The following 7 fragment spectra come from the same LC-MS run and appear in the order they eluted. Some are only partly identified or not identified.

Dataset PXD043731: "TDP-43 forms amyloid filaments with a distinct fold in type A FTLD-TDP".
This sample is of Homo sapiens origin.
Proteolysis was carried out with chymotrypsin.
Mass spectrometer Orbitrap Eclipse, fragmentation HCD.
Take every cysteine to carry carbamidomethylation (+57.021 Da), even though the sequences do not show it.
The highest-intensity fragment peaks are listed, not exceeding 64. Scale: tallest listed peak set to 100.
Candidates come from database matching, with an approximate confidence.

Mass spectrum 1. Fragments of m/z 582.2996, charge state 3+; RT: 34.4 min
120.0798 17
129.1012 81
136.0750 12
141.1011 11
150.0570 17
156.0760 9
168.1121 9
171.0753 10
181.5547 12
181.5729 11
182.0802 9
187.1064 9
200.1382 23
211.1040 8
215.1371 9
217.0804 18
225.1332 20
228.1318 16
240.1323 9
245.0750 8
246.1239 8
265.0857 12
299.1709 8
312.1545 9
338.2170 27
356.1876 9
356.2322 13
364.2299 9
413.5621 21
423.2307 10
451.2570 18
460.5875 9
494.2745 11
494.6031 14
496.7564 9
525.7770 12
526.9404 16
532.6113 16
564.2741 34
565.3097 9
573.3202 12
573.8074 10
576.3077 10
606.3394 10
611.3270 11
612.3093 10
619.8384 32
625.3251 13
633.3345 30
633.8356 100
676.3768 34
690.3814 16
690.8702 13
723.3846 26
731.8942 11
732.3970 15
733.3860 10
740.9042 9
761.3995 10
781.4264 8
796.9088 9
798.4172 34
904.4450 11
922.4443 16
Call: ITRDKVERMHITDM
Probability: 0.90
Protein: NADH dehydrogenase [ubiquinone] 1 alpha subcomplex subunit 9, mitochondrial (NDUFA9, Q16795); Organism: Homo sapiens
Annotated peaks: y1 150.0570 | y2 265.0857 | b2 215.1371 | b9++ 565.3097 | b10++ 633.8356 | b11++ 690.3814 | b12++ 740.9042 | b13++ 798.4172 | b5-NH3++ 299.1709 | b10-NH3++ 625.3251 | b12-H2O++ 731.8942 | b12-NH3++ 732.3970

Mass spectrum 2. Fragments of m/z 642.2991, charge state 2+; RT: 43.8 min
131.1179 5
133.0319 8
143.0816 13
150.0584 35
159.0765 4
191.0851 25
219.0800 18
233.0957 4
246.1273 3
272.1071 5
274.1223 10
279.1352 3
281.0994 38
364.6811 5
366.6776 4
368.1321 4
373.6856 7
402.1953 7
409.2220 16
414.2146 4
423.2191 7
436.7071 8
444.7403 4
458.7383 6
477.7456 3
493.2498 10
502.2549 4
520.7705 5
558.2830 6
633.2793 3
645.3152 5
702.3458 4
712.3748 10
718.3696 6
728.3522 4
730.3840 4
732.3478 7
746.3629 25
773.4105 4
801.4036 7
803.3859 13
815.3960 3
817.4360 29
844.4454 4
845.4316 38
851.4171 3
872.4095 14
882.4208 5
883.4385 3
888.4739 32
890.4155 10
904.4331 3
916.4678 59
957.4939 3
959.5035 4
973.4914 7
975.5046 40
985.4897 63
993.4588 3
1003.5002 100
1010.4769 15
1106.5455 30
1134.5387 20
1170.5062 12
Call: ICQRSTVASMM
Probability: 0.99
Protein: Calcium/calmodulin-dependent protein kinase type II subunit delta (CAMK2D, Q13557); Organism: Homo sapiens
Annotated peaks: y1 150.0584 | y2 281.0994 | y3 368.1321 | y8 882.4208 | y9 1010.4769 | y10 1170.5062 | b2 274.1223 | b4 558.2830 | b5 645.3152 | b6 746.3629 | b6++ 373.6856 | b7 845.4316 | b7++ 423.2191 | b8 916.4678 | b8++ 458.7383 | b9 1003.5002 | b9++ 502.2549 | b10 1134.5387 | y9-NH3 993.4588 | b6-H2O 728.3522 | b6-H2O++ 364.6811 | b7-H2O++ 414.2146 | b9-H2O 985.4897 | b9-H2O++ 493.2498 | a2 246.1273 | a6 718.3696 | a7 817.4360 | a8 888.4739 | a9 975.5046 | a10 1106.5455 | int. AS 159.0765 | int. SM-CO 191.0851 | int. SM 219.0800

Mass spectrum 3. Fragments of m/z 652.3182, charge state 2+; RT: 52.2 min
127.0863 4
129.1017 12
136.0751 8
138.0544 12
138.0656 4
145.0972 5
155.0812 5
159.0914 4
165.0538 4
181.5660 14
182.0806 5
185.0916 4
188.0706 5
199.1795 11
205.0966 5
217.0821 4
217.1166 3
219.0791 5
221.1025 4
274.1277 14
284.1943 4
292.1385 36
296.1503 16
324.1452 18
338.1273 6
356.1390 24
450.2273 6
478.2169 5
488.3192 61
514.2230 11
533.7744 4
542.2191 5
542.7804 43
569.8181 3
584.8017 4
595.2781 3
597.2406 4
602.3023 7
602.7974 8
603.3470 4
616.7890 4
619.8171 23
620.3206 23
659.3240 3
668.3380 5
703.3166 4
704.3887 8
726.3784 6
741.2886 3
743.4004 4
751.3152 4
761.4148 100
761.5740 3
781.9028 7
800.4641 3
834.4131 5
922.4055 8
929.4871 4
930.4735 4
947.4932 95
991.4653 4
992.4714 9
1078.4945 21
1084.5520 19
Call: AM[Oxidation]HWGTDSRLL with an M+1 precursor
Probability: 0.99
Annotated peaks: y4 488.3192 | y5 603.3470 | y6 704.3887 | y7 761.4148 | y8 947.4932 | y9 1084.5520 | y9++ 542.7804 | b2 219.0791 | b3 356.1390 | b4 542.2191 | y7-H2O 743.4004 | y8-H2O 929.4871 | y8-NH3 930.4735 | y9-H2O++ 533.7744 | b2-CH4SO 155.0812 | b3-CH4SO 292.1385 | b3-H2O 338.1273 | b4-CH4SO 478.2169 | b7-CH4SO 751.3152 | a4 514.2230 | p-CH4SO++ 619.8171 | int. TD 217.0821 | int. HW-CO 296.1503 | int. HW 324.1452 | immonium W 159.0914 | p-CH4SO++ iso1 620.3206

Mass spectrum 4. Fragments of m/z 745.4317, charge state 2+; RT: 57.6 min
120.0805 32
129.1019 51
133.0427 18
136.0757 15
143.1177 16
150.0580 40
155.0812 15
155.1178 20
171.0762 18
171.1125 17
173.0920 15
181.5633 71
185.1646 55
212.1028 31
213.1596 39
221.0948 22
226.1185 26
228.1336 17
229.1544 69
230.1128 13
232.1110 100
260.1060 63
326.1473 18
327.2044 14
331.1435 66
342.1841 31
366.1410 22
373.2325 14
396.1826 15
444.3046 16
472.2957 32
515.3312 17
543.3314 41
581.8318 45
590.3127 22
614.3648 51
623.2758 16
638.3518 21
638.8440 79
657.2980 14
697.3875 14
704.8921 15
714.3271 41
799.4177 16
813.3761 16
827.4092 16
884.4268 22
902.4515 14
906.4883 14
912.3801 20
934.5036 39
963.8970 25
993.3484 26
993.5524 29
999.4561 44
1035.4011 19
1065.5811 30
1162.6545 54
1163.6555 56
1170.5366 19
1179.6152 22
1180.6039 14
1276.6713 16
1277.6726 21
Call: VINPSGGLISKGHPL with an M+1 precursor
Probability: 0.65
Annotated peaks: y2 229.1544 | y12 1162.6545 | y12++ 581.8318 | b2 213.1596 | b3 327.2044 | a2 185.1646 | y12 iso1 1163.6555

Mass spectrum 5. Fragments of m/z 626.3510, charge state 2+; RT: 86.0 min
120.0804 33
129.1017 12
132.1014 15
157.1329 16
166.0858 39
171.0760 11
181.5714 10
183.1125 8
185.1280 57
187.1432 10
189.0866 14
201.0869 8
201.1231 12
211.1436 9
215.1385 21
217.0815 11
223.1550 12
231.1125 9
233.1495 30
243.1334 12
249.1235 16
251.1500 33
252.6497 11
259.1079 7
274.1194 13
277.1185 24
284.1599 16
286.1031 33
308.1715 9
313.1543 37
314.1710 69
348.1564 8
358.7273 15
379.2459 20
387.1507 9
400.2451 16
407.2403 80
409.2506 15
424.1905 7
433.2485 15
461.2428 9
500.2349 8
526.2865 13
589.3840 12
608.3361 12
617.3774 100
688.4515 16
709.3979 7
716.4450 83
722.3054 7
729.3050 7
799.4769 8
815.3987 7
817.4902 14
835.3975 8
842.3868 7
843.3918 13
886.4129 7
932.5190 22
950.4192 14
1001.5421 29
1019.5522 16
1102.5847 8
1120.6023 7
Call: HLGVPIVTDSTL
Probability: 0.99
Protein: Syntaxin-binding protein 1 (STXBP1, P61764); Organism: Homo sapiens
Annotated peaks: y1 132.1014 | y2 233.1495 | y10 1001.5421 | b2 251.1500 | b3 308.1715 | b4 407.2403 | b6 617.3774 | b7 716.4450 | b7++ 358.7273 | b8 817.4902 | b8++ 409.2506 | b9 932.5190 | b10 1019.5522 | b11 1120.6023 | y2-H2O 215.1385 | b8-H2O 799.4769 | b8-H2O++ 400.2451 | b11-H2O 1102.5847 | a2 223.1550 | a4 379.2459 | a6 589.3840 | a7 688.4515 | int. ST-H2O 171.0760 | int. VT-H2O 183.1125 | int. ST 189.0866 | int. VT 201.1231 | int. PI 211.1436 | int. TD 217.0815 | int. PIVTD 526.2865

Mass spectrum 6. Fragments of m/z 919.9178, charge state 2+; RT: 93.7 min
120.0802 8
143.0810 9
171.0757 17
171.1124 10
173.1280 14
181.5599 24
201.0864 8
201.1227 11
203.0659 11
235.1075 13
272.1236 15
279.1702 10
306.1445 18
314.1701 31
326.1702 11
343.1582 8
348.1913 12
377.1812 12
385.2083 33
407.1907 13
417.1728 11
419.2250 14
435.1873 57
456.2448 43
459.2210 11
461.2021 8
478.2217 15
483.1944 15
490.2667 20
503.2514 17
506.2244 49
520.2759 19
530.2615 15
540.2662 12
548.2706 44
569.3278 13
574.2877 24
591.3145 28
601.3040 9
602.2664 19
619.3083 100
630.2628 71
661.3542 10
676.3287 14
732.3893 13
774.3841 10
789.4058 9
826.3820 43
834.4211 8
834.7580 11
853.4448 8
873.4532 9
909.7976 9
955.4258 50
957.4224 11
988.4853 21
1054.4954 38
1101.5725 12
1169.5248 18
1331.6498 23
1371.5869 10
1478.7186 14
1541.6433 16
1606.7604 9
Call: NSSHGFPVEVDSDTSIF with an M+1 precursor
Probability: 0.99
Protein: E3 ubiquitin-protein ligase parkin (PRKN, O60260); Organism: Homo sapiens
Annotated peaks: y2 279.1702 | b5 483.1944 | b6 630.2628 | b8 826.3820 | b9 955.4258 | b9++ 478.2217 | b10 1054.4954 | b11 1169.5248 | b13 1371.5869 | y3-H2O 348.1913 | b15-H2O 1541.6433 | a6 602.2664 | int. PVE 326.1702 | int. PVEVD 540.2662 | immonium F 120.0802

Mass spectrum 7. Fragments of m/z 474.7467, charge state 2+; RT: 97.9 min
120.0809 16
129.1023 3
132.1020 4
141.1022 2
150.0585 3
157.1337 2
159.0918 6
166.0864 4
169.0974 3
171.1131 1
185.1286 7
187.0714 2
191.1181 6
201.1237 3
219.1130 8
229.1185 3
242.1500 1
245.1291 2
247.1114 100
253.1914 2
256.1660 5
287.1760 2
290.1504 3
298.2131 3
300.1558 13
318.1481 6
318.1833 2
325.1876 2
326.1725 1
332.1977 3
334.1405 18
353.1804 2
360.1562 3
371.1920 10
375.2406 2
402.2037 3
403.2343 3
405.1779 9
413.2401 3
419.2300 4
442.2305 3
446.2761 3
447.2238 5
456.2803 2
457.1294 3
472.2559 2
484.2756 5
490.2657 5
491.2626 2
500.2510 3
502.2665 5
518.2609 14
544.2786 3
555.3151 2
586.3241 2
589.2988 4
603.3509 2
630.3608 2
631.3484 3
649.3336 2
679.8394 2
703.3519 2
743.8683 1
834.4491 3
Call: FADIALAPM
Probability: 0.99
Protein: Solute carrier family 25 member 3 (SLC25A3, Q00325); Organism: Homo sapiens
Annotated peaks: y1 150.0585 | y2 247.1114 | y3 318.1481 | y5 502.2665 | b2 219.1130 | b3 334.1405 | b4 447.2238 | b5 518.2609 | b6 631.3484 | b5-H2O 500.2510 | a2 191.1181 | a4 419.2300 | a5 490.2657 | a6 603.3509 | int. AP-CO 141.1022 | int. IA-CO 157.1337 | int. AP 169.0974 | int. IA 185.1286 | int. AD 187.0714 | int. DI-CO 201.1237 | int. DI 229.1185 | int. ALA 256.1660 | int. IAL 298.2131 | int. ADI 300.1558 | int. ADIA 371.1920 | int. DIAL 413.2401 | immonium F 120.0809